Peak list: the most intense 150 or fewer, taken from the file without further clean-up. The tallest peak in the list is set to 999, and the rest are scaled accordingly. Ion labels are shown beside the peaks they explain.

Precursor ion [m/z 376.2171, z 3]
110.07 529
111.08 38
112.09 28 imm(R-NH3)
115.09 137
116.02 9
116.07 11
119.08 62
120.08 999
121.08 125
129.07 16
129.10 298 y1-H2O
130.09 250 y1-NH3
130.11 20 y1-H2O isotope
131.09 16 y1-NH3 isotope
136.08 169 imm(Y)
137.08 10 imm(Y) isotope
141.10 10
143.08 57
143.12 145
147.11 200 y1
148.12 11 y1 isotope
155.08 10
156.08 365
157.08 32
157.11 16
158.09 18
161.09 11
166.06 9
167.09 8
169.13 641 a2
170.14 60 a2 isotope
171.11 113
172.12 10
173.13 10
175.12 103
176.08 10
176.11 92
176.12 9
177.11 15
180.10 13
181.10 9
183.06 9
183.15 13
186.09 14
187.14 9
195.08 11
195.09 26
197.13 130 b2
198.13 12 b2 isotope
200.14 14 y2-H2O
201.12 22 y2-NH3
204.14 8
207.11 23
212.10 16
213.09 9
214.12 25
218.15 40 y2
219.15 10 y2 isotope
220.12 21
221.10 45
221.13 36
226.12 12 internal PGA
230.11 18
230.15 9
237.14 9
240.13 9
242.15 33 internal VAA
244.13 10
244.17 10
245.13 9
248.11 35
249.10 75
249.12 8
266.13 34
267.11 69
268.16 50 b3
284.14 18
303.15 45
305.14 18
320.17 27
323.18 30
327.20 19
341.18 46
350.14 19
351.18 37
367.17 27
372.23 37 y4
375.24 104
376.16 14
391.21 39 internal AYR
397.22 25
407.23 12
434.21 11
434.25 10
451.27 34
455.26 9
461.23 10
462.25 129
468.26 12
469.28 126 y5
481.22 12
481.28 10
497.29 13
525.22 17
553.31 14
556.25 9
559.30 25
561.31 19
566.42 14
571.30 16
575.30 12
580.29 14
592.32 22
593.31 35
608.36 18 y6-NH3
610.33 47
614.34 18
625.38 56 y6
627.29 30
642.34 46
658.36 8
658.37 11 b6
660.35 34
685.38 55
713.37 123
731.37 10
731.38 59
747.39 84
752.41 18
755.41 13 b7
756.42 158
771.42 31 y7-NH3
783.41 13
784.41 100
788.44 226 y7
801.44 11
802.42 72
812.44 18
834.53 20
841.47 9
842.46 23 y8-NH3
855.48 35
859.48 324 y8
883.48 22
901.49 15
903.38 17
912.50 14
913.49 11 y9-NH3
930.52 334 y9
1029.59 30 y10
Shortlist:
#1 PVAAYRPPGAK, 99%
Modified residues: none
Formula: C52H83N15O13
Calculated monoisotopic mass: 1125.6295 Da
Precursor mass error: -0.0 ppm
Explained intensity: 38%
Bonds covered: 9 of 10
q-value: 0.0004
Neutral mass: 1125.629 Da
Order not shown by the fragments: P8-G9

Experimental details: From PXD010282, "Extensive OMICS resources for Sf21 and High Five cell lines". The study's record names Spodoptera frugiperda and Trichoplusia ni. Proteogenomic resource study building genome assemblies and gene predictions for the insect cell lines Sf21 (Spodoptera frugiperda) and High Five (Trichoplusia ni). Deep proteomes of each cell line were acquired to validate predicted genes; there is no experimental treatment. The sample: strain: Sf21; material: cells; extract: tryptic peptides, high pH reversed-phase prefractionated; method: MaxQuant Andromeda peak list, HCD FTMS. Digestion enzyme: trypsin. Multiply charged fragments may be listed at their singly charged m/z, since the data were charge-deconvoluted.